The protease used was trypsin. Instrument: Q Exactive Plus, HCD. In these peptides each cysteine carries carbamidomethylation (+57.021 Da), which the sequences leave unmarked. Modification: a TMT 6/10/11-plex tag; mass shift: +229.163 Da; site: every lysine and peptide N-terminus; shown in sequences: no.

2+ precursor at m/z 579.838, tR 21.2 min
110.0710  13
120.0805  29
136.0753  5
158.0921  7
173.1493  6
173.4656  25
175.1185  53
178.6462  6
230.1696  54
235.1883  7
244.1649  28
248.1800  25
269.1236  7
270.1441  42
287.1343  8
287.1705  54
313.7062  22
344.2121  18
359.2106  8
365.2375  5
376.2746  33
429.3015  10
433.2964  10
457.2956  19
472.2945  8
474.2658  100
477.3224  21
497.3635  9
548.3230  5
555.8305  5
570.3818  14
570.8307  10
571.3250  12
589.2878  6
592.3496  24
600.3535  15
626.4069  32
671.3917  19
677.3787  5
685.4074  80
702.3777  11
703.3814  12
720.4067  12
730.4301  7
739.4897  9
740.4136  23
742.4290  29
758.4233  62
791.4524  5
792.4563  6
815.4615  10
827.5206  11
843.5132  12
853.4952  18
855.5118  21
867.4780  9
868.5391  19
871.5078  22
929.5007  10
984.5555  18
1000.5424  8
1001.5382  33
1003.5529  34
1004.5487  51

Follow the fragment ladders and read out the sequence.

From precursor m/z 579.838 and charge 2+, the neutral mass comes to 1157.661 Da.

The y ions, taken from the C-terminus, build up from water plus a proton (19.018):
y1 175.1185: +156.1007 = R
y? 474.2658: +299.1473 = maybe L/I + W; order not shown
y? 589.2878: +115.0220 = perhaps D
y? 702.3777: +113.0899 = L/I
y? 815.4615: +113.0838 = L/I
Going from the last y ion to the whole peptide (MH+): 343.21 = N with the terminal +229.16

b ladder (N-terminus first), start = proton (1.007):
b1 344.2121: +343.2048 = N with the terminal +229.16
b2 457.2956: +113.0835 = L/I
b3 570.3818: +113.0862 = L/I
b4 685.4074: +115.0256 = perhaps D
b5 742.4290: +57.0216 = G
b6 855.5118: +113.0828 = L/I
b7 984.5555: +129.0437 = E
End of the b ladder to MH+ - H2O: 156.10 = R

Sequence with mass gaps: NLL[gap 115.0256]GLER. Mass does not tell L from I, so L stands for either.

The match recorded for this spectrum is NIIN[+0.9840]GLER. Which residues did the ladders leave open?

N[+0.9840] weighs 115.027, for the gap of 115.0256.
Calculated mass 1157.661 Da; observed 1157.661 Da.

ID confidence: 99%
Assignments: 474.2658 -> y4 | 685.4074 -> b4 | 230.1696 -> cleaved tag | 175.1185 -> y1 | 742.4290 -> b5 | 855.5118 -> b6 | 457.2956 -> b2 | 344.2121 -> b1 | 984.5555 -> b7 | 570.3818 -> b3 | 571.3250 -> prec-NH3^2 | 702.3777 -> y6 | 827.5206 -> a6 | 815.4615 -> y7 | 429.3015 -> a2 | 570.8307 -> prec-H2O^2 | 287.1343 -> y2-NH3 | 158.0921 -> y1-NH3 | 589.2878 -> y5